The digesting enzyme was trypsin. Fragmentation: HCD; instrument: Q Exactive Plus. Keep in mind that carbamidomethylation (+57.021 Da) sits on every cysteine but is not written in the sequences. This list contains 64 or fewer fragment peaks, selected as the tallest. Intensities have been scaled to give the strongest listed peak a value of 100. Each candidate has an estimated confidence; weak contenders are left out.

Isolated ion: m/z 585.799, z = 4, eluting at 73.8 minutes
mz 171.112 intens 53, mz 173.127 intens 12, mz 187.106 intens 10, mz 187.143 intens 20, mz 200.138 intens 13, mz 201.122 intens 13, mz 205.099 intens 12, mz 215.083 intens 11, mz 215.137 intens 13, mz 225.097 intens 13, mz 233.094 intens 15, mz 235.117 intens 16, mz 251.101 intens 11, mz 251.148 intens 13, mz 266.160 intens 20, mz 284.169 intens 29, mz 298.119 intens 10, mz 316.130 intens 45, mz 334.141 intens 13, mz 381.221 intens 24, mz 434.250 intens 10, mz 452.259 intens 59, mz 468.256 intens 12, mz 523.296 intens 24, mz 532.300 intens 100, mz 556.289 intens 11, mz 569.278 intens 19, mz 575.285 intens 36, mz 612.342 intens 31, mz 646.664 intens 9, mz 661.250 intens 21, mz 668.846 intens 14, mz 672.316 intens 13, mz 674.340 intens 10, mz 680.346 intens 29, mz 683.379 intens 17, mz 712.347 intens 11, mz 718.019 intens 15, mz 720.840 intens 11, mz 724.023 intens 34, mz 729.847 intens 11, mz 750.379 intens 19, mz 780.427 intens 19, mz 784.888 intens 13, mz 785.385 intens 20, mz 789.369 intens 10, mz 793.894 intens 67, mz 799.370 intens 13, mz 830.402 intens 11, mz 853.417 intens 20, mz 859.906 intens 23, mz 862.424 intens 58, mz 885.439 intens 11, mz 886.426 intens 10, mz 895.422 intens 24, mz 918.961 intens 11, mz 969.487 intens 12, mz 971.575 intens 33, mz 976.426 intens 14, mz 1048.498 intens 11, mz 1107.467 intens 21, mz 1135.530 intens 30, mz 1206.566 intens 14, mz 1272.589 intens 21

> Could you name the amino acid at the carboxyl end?
Lysine, written K.

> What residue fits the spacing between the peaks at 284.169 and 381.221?
The residue matching the gap of 97.052 is proline (P), residue mass 97.053.

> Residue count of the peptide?
21 residues in total.

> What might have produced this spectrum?
* GIMTTIHSYTGDQRVLDAPHK [very high]

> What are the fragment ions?
532.300,y9²⁺
793.894,y14²⁺
452.259,y4
862.424,y15²⁺
171.112,b2
316.130,int MTT-H2O
575.285,y15³⁺
724.023,y19³⁺
680.346,y18³⁺
284.169,y2
381.221,y3
523.296,y9-H2O²⁺
266.160,y2-H2O
187.143,int TI-CO
853.417,y15-H2O²⁺
785.385,y14-NH3²⁺
750.379,y13²⁺
235.117,int PH
233.094,int MT
668.846,y12²⁺
215.137,int TI
251.148,int IH
784.888,y14-H2O²⁺
334.141,int MTT
225.097,int HS
969.487,y17²⁺
205.099,int MT-CO
251.101,int SY
918.961,y16²⁺
215.083,int MT-H2O
434.250,y4-H2O
646.664,y17³⁺

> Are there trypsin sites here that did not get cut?
1, namely after R14.